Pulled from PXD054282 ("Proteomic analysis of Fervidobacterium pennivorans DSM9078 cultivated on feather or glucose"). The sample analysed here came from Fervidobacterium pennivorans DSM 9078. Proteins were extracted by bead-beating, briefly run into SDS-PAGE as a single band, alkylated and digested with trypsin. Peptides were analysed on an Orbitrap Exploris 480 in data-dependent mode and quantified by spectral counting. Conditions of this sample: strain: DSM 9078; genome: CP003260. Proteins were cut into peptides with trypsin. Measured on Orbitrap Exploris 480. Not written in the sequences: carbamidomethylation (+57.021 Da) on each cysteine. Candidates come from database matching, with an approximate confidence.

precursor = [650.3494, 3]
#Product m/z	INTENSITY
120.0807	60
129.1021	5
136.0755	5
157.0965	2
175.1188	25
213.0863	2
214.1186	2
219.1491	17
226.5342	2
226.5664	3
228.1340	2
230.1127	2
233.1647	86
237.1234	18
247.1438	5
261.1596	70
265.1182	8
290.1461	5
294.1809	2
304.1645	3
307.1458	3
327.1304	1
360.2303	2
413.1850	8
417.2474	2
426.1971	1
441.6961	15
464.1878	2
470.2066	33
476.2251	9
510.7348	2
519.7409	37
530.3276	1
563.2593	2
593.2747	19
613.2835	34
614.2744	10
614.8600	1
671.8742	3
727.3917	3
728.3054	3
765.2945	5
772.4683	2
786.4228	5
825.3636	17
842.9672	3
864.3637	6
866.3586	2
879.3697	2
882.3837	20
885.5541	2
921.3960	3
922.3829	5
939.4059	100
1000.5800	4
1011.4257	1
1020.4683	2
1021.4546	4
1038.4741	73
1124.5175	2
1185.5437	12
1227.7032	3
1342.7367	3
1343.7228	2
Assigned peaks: 175.1188 is y1 +R, 304.1645 is y2 +E, 417.2474 is y3 +L, 530.3276 is y4 +L, 772.4683 is y6 +NK, 885.5541 is y7 +L, 1000.5800 is y8 +D, 1227.7032 is y11 +GGI, 1342.7367 is y12 +D, 671.8742 is y12^2, 786.4228 is y14^2 +TQ, 842.9672 is y15^2 +I, 265.1182 is b2 +TY, 727.3917 is y13-NH3^2, 237.1234 is a2, 136.0755 is immonium Y
Interpretation: TYITQDGGIDLNKLLER [0.90]
Error: -0.1 ppm; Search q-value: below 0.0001; From protein: ATP-binding protein (Ferpe_1580, H9UDQ1); Neutral mass: 1948.026 Da